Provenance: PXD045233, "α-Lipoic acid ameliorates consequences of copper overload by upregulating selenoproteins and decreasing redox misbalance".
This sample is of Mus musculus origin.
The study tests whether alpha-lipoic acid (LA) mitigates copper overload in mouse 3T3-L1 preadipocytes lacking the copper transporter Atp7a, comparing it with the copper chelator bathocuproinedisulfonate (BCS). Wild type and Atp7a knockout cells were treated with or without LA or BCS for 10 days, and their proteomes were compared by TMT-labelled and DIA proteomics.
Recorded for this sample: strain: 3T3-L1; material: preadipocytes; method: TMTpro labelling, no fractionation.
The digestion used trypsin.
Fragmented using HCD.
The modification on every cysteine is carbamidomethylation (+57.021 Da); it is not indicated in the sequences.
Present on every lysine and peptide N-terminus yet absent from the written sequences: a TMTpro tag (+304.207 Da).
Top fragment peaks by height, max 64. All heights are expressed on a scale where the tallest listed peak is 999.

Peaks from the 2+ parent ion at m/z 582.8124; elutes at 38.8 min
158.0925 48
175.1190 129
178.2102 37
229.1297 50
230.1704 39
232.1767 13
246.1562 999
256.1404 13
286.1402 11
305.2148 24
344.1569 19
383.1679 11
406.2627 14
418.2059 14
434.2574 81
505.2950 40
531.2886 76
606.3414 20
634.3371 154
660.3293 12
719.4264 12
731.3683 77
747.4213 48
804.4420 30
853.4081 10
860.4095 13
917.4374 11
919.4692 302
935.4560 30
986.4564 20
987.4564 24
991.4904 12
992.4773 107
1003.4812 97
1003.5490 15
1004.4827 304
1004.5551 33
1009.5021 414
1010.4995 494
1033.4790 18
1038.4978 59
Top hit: EAELGDAR (very high)
Chemical formula: C42[13C]7H82N12[15N]2O18 | Calculated mass: 1163.6107 Da | Precursor mass error: -0.4 ppm | Explained intensity: 55% | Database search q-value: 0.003 | Measured neutral mass: 1163.610 Da
Annotation: 158.0925: y1-NH3; 175.1190: y1; 229.1297: y2-NH3; 246.1562: y2; 286.1402: internal LGD; 305.2148: tag ion; 344.1569: y3-NH3; 406.2627: a1; 418.2059: y4; 434.2574: b1; 505.2950: b2; 531.2886: y5; 606.3414: a3; 634.3371: b3; 660.3293: y6; 719.4264: a4; 731.3683: y7; 747.4213: b4; 804.4420: b5; 919.4692: b6